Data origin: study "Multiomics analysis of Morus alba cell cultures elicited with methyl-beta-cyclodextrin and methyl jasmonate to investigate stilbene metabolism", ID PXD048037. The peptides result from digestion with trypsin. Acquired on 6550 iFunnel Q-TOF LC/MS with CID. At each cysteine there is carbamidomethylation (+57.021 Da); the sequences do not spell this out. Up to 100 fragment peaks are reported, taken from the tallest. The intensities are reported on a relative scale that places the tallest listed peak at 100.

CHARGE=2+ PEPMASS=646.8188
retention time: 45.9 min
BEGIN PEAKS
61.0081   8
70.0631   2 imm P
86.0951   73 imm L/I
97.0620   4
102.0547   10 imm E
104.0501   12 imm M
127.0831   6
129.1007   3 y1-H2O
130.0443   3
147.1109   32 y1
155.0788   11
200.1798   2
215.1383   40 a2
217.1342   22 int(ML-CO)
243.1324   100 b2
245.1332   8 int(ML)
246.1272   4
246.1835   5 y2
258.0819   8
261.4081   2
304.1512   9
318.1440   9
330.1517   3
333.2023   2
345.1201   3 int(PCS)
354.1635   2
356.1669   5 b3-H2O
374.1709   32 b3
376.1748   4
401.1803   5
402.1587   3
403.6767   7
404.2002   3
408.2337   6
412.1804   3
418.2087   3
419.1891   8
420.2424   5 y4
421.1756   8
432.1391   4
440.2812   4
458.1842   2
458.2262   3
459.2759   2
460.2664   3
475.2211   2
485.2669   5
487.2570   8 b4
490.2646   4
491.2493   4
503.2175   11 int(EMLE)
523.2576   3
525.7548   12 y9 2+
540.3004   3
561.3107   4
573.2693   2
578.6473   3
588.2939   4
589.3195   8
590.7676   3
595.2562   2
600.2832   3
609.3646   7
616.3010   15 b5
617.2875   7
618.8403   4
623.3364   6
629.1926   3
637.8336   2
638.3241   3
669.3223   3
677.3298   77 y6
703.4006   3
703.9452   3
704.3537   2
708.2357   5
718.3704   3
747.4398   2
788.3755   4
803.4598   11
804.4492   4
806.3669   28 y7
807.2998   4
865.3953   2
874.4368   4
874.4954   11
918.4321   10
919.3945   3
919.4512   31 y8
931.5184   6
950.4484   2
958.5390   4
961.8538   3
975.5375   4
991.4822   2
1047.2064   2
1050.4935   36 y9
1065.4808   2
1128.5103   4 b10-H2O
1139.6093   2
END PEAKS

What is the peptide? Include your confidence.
{"LEMLEPCSSVK": "firm"}
Probably mixed in: GPYTATIVSVER, charge 2, m/z 646.84; its peaks: b3 318.14, b4 419.19, b7 704.35, y7 803.46, y8 874.50, y9 975.54